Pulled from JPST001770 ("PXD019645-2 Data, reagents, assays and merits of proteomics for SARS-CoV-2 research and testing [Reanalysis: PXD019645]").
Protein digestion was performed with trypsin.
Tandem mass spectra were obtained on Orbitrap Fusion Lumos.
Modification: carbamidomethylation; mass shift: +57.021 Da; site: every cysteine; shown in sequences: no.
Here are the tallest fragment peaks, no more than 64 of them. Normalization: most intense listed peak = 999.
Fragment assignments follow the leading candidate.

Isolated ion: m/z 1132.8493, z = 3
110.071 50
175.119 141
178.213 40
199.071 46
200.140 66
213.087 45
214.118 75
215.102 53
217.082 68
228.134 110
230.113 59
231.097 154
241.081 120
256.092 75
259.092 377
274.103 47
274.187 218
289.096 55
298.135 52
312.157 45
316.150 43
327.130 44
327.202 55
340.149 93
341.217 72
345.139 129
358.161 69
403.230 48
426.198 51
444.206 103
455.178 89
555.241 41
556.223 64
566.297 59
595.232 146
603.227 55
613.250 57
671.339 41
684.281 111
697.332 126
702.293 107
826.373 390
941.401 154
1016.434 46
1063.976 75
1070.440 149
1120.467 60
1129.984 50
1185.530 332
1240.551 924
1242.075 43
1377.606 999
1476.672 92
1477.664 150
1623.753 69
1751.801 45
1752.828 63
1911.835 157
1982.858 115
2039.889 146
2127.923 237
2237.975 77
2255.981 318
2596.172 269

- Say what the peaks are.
  110.071 imm. H, 175.119 y1, 199.071 internal DT-H2O, 200.140 internal NL-CO, 214.118 internal VN, 215.102 internal VD, 217.082 internal DT, 228.134 internal NL, 230.113 internal TGA, 231.097 a2, 241.081 b2-H2O, 256.092 internal DTG-H2O, 259.092 b2, 274.103 internal DTG, 274.187 y2, 289.096 internal GAC, 316.150 internal VDT, 327.202 internal VNL, 340.149 b3-H2O, 341.217 internal NLI, 345.139 internal DTGA, 358.161 b3, 403.230 y3, 455.178 b4-H2O, 556.223 b5-H2O, 566.297 y4, 613.250 b6-H2O, 684.281 b7-H2O, 697.332 y5, 702.293 b7, 826.373 y6, 941.401 y7, 1070.440 y8, 1240.551 y10, 1377.606 y11, 1476.672 y12, 1477.664 y12 iso1, 1623.753 y13, 1751.801 y15, 1911.835 y16, 1982.858 y17, 2039.889 y18, 2255.981 y20, 2596.172 y23

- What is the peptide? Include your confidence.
  1. EEVDTGAVNLIESGACGAFVHGLEDEMYEVR - almost certain

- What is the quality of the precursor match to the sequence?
  Since the calculated m/z is 1132.8501, the error works out to -0.7 ppm.

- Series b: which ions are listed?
  b2, b3 and b7.

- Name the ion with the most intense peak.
  Assignment for m/z 1377.606: y11, i.e. the last 11 residues (HGLEDEMYEVR), charge 1+.